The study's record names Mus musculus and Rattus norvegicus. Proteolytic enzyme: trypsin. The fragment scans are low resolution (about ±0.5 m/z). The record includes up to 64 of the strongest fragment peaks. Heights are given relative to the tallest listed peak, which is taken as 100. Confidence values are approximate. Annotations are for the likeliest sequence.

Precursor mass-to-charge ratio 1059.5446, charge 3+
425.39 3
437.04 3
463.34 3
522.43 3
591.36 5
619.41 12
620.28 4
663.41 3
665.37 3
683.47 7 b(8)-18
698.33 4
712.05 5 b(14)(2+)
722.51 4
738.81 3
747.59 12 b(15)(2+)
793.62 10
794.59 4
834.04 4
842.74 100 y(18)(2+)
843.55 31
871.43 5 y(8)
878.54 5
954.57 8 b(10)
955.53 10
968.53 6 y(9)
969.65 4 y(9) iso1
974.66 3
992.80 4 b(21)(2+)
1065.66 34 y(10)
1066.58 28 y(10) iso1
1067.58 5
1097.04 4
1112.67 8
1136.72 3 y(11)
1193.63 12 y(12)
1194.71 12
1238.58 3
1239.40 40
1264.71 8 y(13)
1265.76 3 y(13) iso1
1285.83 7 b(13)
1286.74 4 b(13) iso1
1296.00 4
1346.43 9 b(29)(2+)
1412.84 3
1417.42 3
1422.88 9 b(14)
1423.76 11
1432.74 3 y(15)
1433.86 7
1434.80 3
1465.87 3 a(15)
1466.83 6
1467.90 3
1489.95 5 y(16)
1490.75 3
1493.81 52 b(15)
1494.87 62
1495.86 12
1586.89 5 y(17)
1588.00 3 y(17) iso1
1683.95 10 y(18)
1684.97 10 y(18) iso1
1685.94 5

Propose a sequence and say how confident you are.
GPSSSATLPRPPHHAPPGPAAGAPPPGC[Carbamidomethyl]ATLPR
Posterior probability: 99%
Competing matches: -

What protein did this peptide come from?
Proline-rich transmembrane protein 1 (Prrt1, O35449, Mus musculus), residues 74 to 106; the same sequence is also encoded elsewhere (other genes: 1).